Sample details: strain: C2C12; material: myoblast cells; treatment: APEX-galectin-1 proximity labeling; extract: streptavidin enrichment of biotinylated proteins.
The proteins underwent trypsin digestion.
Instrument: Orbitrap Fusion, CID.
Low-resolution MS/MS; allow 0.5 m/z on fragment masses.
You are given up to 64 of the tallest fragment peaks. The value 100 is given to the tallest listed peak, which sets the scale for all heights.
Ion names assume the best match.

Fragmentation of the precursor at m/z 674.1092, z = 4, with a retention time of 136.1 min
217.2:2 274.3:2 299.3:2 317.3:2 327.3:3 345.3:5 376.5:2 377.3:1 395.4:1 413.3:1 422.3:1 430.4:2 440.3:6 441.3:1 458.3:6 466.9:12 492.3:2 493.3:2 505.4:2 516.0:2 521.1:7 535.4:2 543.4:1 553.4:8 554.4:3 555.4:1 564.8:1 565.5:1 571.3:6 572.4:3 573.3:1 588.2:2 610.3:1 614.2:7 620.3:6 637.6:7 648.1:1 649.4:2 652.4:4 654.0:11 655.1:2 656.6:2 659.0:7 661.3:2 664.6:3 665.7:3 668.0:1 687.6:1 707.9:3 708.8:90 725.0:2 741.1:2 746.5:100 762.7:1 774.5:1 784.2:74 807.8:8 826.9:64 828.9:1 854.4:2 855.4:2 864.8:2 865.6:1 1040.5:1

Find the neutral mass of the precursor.
Multiplying (m/z − 1.00728) by 4 gives a neutral mass of 2692.408 Da.

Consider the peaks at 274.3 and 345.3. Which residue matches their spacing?
Gap 71.0: alanine (A), residue mass 71.0.

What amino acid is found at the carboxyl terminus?
Lysine, written K.

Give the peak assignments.
746.5: y14^3, 708.8: y13^3, 784.2: y15^3 or b8, 826.9: y17^3, 466.9: y7^3, 553.4: b6-H2O, 620.3: y3, 571.3: b6, 458.3: b5, 440.3: b5-H2O, 345.3: b4, 652.4: b7-H2O, 572.4: b6 M+1, 554.4: b6-H2O M+1, 274.3: b3, 217.2: b2, 441.3: b5-H2O M+1

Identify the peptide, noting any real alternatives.
TDGALLVNAM(+15.99)FFK(+229.16)PHWDEK(+229.16) [probable, 95%]

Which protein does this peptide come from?
Serpin H1 (Serpinh1, P19324), residues 194 to 212.